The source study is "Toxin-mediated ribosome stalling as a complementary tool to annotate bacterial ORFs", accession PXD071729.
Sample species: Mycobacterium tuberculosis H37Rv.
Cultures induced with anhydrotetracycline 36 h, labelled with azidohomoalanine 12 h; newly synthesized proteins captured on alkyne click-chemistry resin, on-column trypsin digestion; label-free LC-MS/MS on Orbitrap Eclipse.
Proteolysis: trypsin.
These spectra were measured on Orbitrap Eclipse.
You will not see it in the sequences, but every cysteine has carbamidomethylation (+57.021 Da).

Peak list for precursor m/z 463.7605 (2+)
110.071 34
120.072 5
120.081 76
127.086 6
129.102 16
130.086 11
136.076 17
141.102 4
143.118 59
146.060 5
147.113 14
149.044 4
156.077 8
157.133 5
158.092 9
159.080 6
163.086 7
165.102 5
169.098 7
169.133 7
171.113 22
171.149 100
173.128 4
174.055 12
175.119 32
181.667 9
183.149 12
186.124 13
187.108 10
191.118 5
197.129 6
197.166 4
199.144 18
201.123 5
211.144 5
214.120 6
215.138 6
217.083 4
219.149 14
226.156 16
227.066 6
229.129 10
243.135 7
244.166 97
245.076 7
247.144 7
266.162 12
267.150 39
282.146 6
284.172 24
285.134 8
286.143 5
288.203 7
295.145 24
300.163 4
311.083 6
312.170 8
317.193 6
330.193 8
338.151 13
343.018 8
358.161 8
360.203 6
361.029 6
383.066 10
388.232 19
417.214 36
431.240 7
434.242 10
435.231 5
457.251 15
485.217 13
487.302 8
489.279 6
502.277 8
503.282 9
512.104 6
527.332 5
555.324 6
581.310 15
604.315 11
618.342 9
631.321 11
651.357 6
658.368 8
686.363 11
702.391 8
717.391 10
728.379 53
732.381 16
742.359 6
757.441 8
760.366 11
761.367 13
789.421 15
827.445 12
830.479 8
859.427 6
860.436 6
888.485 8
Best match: VVFFW(+3.99)PK
Est. probability: 90%
Other contenders: none close
Error: +0.3 ppm | Bond coverage: 6 of 6 | Protein match: Alkyl hydroperoxide reductase C (ahpC, P9WQB7) | Position in protein: 49-55 | Taxon: Mycobacterium tuberculosis | Neutral mass: 925.506 Da | Order taken from the database: none
Matched peaks: [(120.081, "imm(F)"), (129.102, "y1-H2O"), (130.086, "y1-NH3"), (147.113, "y1"), (171.149, "a2"), (199.144, "b2"), (226.156, "y2-H2O"), (244.166, "y2"), (417.214, "y3-NH3"), (434.242, "y3"), (485.217, "FFW(+3.99) internal"), (581.310, "y4"), (728.379, "y5"), (827.445, "y6")]